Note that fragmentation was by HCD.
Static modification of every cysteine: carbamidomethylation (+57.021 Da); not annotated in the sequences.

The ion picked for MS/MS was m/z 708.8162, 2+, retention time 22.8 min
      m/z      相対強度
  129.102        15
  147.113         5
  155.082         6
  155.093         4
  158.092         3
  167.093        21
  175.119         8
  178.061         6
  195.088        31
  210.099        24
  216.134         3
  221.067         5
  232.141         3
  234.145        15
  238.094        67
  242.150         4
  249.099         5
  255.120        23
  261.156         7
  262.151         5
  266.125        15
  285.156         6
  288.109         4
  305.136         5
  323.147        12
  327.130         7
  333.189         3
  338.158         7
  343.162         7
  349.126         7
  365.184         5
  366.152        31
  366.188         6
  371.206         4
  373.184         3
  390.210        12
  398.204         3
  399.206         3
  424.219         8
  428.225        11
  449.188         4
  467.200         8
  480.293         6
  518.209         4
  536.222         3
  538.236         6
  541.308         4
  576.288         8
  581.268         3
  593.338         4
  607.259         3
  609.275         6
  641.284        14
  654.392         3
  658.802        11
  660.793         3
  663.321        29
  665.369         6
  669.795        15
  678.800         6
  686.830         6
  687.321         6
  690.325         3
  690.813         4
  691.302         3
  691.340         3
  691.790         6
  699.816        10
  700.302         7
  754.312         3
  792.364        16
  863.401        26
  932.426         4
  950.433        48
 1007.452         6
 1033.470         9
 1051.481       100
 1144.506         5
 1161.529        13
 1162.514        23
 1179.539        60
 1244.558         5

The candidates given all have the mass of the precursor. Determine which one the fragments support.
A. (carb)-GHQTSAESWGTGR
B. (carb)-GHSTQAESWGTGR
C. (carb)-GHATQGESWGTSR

A, namely (carb)-GHQTSAESWGTGR.

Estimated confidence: confident
Peak labels:
175.119 y1
232.141 y2
333.189 y3
390.210 y4
576.288 y5
663.321 y6
792.364 y7
863.401 y8
950.433 y9
1051.481 y10
1179.539 y11
658.802 y12^2+
238.094 b2
366.152 b3
467.200 b4
754.312 b7
158.092 y1-NH3
373.184 y4-NH3
932.426 y9-H2O
1033.470 y10-H2O
1161.529 y11-H2O
1162.514 y11-NH3
581.268 y11-H2O^2+
349.126 b3-NH3
449.188 b4-H2O
536.222 b5-H2O
607.259 b6-H2O
210.099 a2
338.158 a3
699.816 p-H2O^2+
700.302 p-NH3^2+
266.125 int HQ